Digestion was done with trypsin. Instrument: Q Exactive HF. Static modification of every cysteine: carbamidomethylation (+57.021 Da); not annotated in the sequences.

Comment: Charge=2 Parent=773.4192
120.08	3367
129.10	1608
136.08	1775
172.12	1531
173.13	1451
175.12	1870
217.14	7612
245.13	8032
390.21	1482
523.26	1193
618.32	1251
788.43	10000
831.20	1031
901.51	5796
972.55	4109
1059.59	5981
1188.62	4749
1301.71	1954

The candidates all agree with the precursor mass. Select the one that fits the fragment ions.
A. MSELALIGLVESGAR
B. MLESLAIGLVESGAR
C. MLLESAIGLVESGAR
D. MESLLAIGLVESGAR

Answer: C, MLLESAIGLVESGAR. The number of matched b and y ions is 5 for A, 8 for B, 10 for C and 6 for D.

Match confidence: 0.99
Matched peaks: 175.12 -> y1 | 390.21 -> y4 | 618.32 -> y6 | 788.43 -> y8 | 901.51 -> y9 | 972.55 -> y10 | 1059.59 -> y11 | 1188.62 -> y12 | 1301.71 -> y13 | 245.13 -> b2 | 217.14 -> a2